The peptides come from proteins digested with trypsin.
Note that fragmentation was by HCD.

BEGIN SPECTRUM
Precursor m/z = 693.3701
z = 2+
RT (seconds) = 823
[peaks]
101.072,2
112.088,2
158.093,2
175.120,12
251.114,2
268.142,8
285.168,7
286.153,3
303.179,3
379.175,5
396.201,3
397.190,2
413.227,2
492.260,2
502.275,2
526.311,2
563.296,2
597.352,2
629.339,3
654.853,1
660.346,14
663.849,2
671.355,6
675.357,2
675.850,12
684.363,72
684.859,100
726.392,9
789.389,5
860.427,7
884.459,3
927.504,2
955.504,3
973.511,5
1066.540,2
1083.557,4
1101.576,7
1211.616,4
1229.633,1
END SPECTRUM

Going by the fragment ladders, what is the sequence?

A neutral mass of 1384.726 Da follows from the precursor at m/z 693.3701 with charge 2+.

The y-ion series, read from the C-terminus, with a start of 19.018 (water plus a proton):
y1 175.120: +156.102 = R
y2 303.179: +128.059 = Q
y4 502.275: +199.096 = a gap that fits A + Q (order open)
y6 660.346: +158.071 = a gap that fits A + S, or G + T (order open)
y7 789.389: +129.043 = E
y8 860.427: +71.038 = A
y9 973.511: +113.084 = L/I
y10 1101.576: +128.065 = Q
Gap from the last y ion to MH+: 284.16 = a gap that fits Q + R (order open)

b ions: N-terminus first, starting mass one proton (1.007):
b2 285.168: +284.161 = a gap that fits Q + R (order open)
b3 413.227: +128.059 = Q
b4 526.311: +113.084 = L/I
b5 597.352: +71.041 = A
b6 726.392: +129.040 = E
b8 884.459: +158.067 = a gap that fits A + S, or G + T (order open)
b9 955.504: +71.045 = A
b10 1083.557: +128.053 = Q
b11 1211.616: +128.059 = Q
Taking water and the last b ion from MH+ leaves 156.11 = R

From these steps alone: <gap 284.161>QLAE<gap 158.067>AQQR. Read L as L or I.

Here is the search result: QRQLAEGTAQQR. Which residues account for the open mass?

284.161 Da is QR, whose residues add up to 284.160.
158.067 Da is GT, whose residues add up to 158.069.
Calculated mass 1384.717 Da; observed 1384.726 Da.

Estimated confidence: 99%
Identified fragments:
y1: 175.12
y2: 303.18
y4: 502.28
y6: 660.35
y7: 789.39
y8: 860.43
y9: 973.51
y10: 1101.58
y11^2: 629.34
b2: 285.17
b3: 413.23
b4: 526.31
b5: 597.35
b6: 726.39
b8: 884.46
b9: 955.50
b10: 1083.56
b11: 1211.62
y1-NH3: 158.09
y2-NH3: 286.15
b2-NH3: 268.14
b3-NH3: 396.20
b10-NH3: 1066.54
a1: 101.07
a9: 927.50
prec-H2O^2: 684.36
prec-NH3^2: 684.86
immonium R-NH3: 112.09